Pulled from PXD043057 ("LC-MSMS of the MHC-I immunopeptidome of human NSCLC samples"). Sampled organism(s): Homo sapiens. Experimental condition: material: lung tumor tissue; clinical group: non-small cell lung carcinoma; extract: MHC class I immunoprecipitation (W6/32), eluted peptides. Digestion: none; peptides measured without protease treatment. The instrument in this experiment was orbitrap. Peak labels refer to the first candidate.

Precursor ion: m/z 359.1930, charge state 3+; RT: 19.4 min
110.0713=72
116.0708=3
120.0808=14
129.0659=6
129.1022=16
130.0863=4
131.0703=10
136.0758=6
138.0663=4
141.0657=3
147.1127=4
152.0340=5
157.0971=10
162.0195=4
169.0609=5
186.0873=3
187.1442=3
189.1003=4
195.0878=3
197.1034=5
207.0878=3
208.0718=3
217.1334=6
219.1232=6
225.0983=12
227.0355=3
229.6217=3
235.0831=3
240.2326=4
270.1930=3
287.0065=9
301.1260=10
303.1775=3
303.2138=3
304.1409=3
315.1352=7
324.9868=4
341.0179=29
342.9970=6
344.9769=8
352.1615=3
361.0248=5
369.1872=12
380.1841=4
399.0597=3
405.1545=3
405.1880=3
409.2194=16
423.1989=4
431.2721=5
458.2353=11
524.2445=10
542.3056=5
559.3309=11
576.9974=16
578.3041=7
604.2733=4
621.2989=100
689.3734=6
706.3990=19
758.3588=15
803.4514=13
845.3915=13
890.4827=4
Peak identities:
120.0808 immonium F
129.1022 y(1)-H2O
130.0863 y(1)-NH3
147.1127 y(1)
169.0609 b(2)-NH3
186.0873 b(2)
303.2138 y(2)
352.1615 b(4)-H2O
431.2721 y(3)
542.3056 y(4)-NH3
559.3309 y(4)
689.3734 y(5)-NH3
706.3990 y(5)
803.4514 y(6)
890.4827 y(7)
Hits:
#1 GQSPFQQRK | 99%
PTMs: none
Molecular formula: C46H74N16O14
Explained intensity: 19%
Backbone bonds with an ion: 7 of 8
Protein match: G protein-coupled receptor kinase 6 (GRK6, P43250)
Organism: Homo sapiens
Residues whose order the peaks leave open: G1-Q2
Likely co-fragmented peptide: MPSHPDRAY/3 at m/z 358.50, with y(3) 409.2194, y(4) 524.2445, y(5) 621.2989, y(6) 758.3588, y(7) 845.3915